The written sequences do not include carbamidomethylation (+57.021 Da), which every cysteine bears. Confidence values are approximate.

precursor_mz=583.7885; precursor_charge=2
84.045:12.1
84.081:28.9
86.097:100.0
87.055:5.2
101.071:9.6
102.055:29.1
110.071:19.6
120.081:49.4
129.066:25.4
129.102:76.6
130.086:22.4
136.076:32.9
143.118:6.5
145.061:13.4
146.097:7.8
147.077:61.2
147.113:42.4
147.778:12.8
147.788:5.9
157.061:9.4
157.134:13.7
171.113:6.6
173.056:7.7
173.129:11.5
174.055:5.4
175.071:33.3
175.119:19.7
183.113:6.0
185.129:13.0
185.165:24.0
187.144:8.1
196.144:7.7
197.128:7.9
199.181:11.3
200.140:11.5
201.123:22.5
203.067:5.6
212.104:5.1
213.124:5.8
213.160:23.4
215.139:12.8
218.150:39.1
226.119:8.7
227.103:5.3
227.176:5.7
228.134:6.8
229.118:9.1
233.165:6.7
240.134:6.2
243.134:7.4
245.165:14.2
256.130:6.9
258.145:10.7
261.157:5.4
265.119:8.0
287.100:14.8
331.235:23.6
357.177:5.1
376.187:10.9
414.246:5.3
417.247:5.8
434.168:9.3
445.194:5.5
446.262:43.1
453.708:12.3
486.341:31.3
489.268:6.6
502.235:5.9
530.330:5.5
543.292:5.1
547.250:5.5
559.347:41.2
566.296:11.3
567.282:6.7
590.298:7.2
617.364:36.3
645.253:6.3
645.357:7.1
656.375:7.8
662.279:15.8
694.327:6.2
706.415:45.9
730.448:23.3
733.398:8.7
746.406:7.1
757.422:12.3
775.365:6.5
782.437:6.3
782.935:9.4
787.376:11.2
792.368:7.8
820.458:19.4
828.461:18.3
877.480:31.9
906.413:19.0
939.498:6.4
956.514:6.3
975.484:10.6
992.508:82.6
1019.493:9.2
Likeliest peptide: SSN[Deamidated]GNFLDIAK (secure, 99%)
PTMs: deamidation on N3; Calculated mass: 1165.5615 Da; Residues whose order the peaks leave open: none
Interpreted peaks:
  86.097 immonium L/I
  992.508 y9
  129.102 y1-H2O
  147.077 a2
  120.081 immonium F
  706.415 y6
  446.262 y4
  147.113 y1
  559.347 y5
  218.150 y2
  175.071 b2
  877.480 y8
  84.081 immonium K-NH3
  331.235 y3
  201.123 y2-NH3
  130.086 y1-NH3
  820.458 y7
  287.100 internal N[Deamidated]GN
  157.134 internal IA-CO
  145.061 internal N[Deamidated]G-CO
  185.129 internal IA
  200.140 y2-H2O
  376.187 internal FLD
  975.484 y9-NH3
  157.061 b2-H2O
  434.168 internal N[Deamidated]GNF
  229.118 internal LD
  173.056 internal N[Deamidated]G
  233.165 internal FL-CO
  489.268 internal FLDI
  203.067 internal SN[Deamidated]
  261.157 internal FL
  87.055 immonium N

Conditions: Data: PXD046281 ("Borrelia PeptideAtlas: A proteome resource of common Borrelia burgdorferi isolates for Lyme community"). The origin of the sample is Borreliella burgdorferi. Sample details: run type: fraction series; strain: B31-5A4; extract: total proteome, high pH reversed-phase fractionation; fraction: fraction 11.